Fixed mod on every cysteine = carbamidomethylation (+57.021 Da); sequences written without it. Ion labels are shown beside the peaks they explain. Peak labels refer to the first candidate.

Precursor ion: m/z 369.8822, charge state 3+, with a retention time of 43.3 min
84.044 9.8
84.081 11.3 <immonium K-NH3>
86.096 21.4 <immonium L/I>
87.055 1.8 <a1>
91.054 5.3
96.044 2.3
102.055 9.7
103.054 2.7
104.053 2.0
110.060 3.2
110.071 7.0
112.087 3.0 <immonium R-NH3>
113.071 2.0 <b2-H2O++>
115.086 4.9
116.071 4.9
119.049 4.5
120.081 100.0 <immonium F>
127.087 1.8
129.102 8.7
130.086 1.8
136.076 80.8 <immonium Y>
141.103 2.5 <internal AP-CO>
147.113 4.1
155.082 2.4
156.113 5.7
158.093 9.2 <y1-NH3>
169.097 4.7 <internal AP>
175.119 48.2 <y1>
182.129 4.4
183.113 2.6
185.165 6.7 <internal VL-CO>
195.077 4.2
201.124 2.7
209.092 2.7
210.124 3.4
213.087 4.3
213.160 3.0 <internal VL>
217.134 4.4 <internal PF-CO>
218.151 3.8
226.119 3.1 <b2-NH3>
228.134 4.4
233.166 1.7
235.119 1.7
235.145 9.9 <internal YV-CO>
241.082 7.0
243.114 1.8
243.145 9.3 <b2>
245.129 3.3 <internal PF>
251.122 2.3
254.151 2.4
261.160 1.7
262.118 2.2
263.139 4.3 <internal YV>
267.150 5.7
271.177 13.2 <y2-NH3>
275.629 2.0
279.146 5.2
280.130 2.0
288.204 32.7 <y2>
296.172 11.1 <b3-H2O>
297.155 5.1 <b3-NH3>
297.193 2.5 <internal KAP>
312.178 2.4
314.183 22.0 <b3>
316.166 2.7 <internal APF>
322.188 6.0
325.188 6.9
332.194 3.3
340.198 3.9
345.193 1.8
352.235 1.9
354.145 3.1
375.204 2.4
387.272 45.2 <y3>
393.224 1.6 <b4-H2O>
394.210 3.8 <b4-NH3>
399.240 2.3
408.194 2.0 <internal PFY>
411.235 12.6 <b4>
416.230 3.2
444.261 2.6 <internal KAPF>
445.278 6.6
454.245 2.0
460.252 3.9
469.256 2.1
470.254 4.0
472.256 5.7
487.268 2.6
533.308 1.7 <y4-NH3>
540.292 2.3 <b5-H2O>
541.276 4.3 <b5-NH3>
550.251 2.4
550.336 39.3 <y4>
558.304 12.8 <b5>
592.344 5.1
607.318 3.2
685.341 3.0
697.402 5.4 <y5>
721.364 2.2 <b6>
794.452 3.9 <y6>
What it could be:
- NKAPFYVLR	99%
Calculated mass: 1106.6237 Da
Intensity explained: 71%
Source protein: FACT complex subunit (FACT140, A0A125YHC4)
Protein positions: 719-727
Taxon: Toxoplasma gondii
Order not fixed by the main ion series: N1-K2

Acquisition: Sample source (organism): Toxoplasma gondii ME49. Protein digestion was performed with trypsin. MS/MS acquired on Orbitrap Eclipse.